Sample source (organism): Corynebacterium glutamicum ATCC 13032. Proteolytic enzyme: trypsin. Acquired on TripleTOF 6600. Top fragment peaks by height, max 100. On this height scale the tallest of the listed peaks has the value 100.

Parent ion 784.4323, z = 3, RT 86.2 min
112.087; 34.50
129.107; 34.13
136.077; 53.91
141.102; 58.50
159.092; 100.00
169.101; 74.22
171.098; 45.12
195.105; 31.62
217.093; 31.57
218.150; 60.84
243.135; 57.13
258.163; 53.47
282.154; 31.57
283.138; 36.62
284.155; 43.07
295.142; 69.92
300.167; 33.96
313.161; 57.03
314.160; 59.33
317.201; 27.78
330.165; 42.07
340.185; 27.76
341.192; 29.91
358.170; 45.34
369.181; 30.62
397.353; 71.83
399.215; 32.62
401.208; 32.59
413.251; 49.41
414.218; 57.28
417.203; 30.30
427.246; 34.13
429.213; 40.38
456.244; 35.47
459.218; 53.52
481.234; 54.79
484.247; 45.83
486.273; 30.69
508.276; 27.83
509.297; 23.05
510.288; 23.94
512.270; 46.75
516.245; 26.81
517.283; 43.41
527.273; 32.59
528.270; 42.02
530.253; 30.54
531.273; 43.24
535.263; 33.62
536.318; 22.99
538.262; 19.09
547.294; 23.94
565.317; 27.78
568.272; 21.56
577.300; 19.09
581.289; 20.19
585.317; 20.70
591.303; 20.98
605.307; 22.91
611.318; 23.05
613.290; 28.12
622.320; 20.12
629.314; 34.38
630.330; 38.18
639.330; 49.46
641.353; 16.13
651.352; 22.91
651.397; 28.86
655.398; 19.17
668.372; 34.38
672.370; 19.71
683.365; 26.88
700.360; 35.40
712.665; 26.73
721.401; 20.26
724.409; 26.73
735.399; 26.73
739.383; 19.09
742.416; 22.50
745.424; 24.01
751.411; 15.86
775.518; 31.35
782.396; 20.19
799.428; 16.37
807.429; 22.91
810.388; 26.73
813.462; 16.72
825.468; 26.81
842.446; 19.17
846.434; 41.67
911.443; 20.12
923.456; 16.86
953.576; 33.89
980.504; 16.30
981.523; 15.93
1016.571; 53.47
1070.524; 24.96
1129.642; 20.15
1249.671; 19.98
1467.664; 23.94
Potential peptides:
#1 LIWVETPTNPALGITDIEAVAK (0.90)
Modified residues: none | Calculated mass: 2350.2784 Da | Precursor error: -1.4 ppm | Matched intensity: 11% | Backbone bonds with an ion: 6 of 21 | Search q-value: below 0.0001 | Protein: Cystathionine gamma-synthase (Cgl2446, Q79VD9) | Order not shown by the fragments: L1-W3, V4-T6, P7-A11, G13-T15, D16-V20, A21-K22
Ions assigned: 159.092 immonium W, 218.150 y2, 413.251 b3, 565.317 y11++, 724.409 b6-H2O, 742.416 b6, 745.424 y7, 1016.571 y10, 1129.642 y11